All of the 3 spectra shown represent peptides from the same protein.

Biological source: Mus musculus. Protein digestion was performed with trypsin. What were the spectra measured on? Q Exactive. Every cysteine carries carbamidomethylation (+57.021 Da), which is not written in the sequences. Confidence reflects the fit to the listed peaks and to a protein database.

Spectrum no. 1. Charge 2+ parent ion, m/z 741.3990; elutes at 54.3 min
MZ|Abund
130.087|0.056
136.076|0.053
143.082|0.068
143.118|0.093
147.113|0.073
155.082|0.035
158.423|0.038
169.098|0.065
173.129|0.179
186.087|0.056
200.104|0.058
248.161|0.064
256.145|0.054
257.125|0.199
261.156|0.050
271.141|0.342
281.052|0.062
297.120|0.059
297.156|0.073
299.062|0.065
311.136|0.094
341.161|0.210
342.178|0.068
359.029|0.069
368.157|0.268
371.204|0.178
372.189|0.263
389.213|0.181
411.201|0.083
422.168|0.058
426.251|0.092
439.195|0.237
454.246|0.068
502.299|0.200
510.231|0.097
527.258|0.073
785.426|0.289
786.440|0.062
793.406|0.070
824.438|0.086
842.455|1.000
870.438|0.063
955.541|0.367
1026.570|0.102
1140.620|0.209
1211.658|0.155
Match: AAQANAIGPWIQNK, near certain
Fragment annotation: 147.113: y(1) +K; 261.156: y(2) +N; 389.213: y(3) +Q; 502.299: y(4) +I; 785.426: y(6) +PW; 842.455: y(7) +G; 955.541: y(8) +I; 1026.570: y(9) +A; 1140.620: y(10) +N; 1211.658: y(11) +A; 143.082: b(2) +AA; 271.141: b(3) +Q; 342.178: b(4) +A; 527.258: b(6) +NA; 130.087: y(1)-NH3; 371.204: y(3)-H2O; 372.189: y(3)-NH3; 439.195: b(5)-NH3; 510.231: b(6)-NH3; 155.082: int GP; 186.087: int AN; 200.104: int AQ; 257.125: int ANA; 341.161: int GPW; 454.246: int IGPW

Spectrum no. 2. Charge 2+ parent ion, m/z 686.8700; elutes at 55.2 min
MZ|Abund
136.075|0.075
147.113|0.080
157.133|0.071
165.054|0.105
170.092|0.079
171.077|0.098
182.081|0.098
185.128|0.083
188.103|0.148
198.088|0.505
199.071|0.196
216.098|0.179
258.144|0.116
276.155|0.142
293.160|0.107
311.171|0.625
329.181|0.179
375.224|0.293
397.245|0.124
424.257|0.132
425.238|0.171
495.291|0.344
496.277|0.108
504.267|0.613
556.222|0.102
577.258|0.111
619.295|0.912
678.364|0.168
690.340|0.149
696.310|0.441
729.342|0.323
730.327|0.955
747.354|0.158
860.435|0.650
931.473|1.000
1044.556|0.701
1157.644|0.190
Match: QSILAIQN(+0.98)EVEK, near certain
Fragment annotation: 147.113: y(1) +K; 276.155: y(2) +E; 375.224: y(3) +V; 504.267: y(4) +E; 619.295: y(5) +N(+0.98); 747.354: y(6) +Q; 860.435: y(7) +I; 931.473: y(8) +A; 1044.556: y(9) +L; 1157.644: y(10) +I; 216.098: b(2) +QS; 329.181: b(3) +I; 258.144: y(2)-H2O; 729.342: y(6)-H2O; 730.327: y(6)-NH3; 198.088: b(2)-H2O; 199.071: b(2)-NH3; 311.171: b(3)-H2O; 424.257: b(4)-H2O; 425.238: b(4)-NH3; 495.291: b(5)-H2O; 496.277: b(5)-NH3; 188.103: a(2); 157.133: int LA-CO; 185.128: int LA

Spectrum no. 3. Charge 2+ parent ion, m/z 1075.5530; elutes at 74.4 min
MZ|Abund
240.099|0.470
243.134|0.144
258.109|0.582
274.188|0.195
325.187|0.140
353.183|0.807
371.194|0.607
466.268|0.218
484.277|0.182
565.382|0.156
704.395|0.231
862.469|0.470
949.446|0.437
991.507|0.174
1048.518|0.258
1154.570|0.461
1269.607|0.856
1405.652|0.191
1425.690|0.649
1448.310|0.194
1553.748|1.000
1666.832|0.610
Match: EQILLQK(+27.99)DYESASLTEVR, very likely
Fragment annotation: 274.188: y(2) +VR; 704.395: y(6); 862.469: y(8) +SA; 991.507: y(9) +E; 1154.570: y(10) +Y; 1269.607: y(11) +D; 1425.690: y(12) +K(+27.99); 1553.748: y(13) +Q; 1666.832: y(14) +L; 258.109: b(2) +EQ; 371.194: b(3) +I; 484.277: b(4) +L; 240.099: b(2)-H2O; 353.183: b(3)-H2O; 466.268: b(4)-H2O

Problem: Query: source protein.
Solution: Alpha-actinin-2 (Actn2, Q9JI91).

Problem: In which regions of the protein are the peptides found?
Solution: EQILLQKDYESASLTEVR (421-438), QSILAIQNEVEK (573-584), AAQANAIGPWIQNK (643-656).

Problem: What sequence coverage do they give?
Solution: The sequence coverage is 44 of 894 residues, equal to 5%.